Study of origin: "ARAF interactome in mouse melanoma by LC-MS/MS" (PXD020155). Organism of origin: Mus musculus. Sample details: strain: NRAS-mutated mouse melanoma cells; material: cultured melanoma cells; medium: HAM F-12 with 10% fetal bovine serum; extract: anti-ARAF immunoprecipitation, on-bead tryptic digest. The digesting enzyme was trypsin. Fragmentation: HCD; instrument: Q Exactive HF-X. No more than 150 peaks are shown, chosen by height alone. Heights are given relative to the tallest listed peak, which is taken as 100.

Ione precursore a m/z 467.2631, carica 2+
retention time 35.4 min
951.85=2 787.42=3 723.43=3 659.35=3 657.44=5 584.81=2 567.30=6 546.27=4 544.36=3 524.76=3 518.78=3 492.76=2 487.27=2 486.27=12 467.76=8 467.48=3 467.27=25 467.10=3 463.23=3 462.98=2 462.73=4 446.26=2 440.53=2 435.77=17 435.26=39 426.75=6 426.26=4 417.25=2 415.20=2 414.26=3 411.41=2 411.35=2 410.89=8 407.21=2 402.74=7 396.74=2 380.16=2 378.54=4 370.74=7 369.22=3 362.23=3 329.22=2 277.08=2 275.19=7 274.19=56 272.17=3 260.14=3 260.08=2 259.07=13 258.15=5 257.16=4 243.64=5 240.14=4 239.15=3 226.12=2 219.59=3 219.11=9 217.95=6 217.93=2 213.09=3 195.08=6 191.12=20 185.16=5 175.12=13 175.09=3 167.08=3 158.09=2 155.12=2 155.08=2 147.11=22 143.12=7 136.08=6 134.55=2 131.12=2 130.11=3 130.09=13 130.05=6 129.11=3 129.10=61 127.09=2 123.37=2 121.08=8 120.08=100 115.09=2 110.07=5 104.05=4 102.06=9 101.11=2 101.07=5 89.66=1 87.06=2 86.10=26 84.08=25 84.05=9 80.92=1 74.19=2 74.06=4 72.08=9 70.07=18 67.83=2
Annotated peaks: 84.05 imm Q-NH3, 84.08 imm K-NH3, 86.10 imm L/I, 101.07 imm Q, 101.11 imm K, 102.06 a1, 104.05 imm M, 129.10 y1-H2O, 129.11 imm R, 130.05 b1, 130.09 y1-NH3, 147.11 y1, 213.09 b2-CH4SO, 257.16 y2-H2O, 258.15 y2-NH3, 259.07 b2-H2O, 260.08 b2-H2O iso1, 277.08 b2, 329.22 y5(2+), 370.74 y6-CH4SO(2+), 402.74 y6(2+), 435.26 precursor-CH4SO(2+), 435.77 precursor-CH4SO(2+) iso1, 467.27 precursor(2+), 467.76 precursor(2+) iso1, 544.36 y4, 546.27 b4, 657.44 y5, 659.35 b5, 787.42 b6
Candidates, best first:
  [Acetyl]-SM[Oxidation]LRLQK [almost certain]
Formula: C39H72N12O12S
Precursor error: +0.3 ppm
Cleavages seen: 6 of 6
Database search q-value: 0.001
From protein: Large ribosomal subunit protein eL19 (Rpl19, P84099)
Precursor neutral mass: 932.512 Da
Order taken from the database: none